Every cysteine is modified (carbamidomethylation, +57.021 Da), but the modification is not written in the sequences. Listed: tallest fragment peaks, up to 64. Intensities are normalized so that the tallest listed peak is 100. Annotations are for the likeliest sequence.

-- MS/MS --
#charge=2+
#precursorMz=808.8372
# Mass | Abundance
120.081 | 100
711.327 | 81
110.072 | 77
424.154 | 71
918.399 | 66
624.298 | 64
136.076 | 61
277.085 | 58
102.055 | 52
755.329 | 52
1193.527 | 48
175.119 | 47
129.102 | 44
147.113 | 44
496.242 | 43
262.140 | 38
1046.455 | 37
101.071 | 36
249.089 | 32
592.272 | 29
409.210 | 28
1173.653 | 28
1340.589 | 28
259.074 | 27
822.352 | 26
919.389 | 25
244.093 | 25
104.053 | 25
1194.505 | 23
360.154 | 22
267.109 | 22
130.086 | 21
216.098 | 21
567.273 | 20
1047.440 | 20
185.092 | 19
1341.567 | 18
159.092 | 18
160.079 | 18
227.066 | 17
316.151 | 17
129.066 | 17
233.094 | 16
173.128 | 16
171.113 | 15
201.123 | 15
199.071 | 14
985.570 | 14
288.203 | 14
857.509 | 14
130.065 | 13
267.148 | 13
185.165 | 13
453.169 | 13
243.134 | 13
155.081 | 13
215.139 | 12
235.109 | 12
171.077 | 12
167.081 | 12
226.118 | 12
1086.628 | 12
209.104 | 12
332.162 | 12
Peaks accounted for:
immonium Q: 101.071
immonium E: 102.055
immonium M: 104.053
immonium F: 120.081
immonium Y: 136.076
y1: 175.119
a2: 249.089
b2-H2O: 259.074
b2: 277.085
b3-CH4SO: 360.154
b3: 424.154
y5: 592.272
y6: 755.329
y7: 918.399
y8: 1046.455
y9: 1193.527
y10: 1340.589
Rank 1: M[Oxidation]EFFQYYSESNR - 0.99
Chemical formula: C72H97N17O24S | Theoretical neutral mass: 1615.6613 Da | Explained intensity: 43% | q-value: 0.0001 | From protein: Equilibrative nucleoside transporter 1a (slc29a1a, Q4V9F6) | Location: 216-227 | Observed mass: 1615.660 Da | Residues whose order the peaks leave open: M1-E2, S8-N11

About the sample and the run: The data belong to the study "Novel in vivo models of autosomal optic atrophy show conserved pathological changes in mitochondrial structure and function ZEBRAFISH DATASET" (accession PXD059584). The sample was prepared from Danio rerio. Recorded for this sample: material: larval heads. The proteins had been digested by trypsin. Measured on Q Exactive. Charge deconvolution was applied to those fragments whose charge was readable.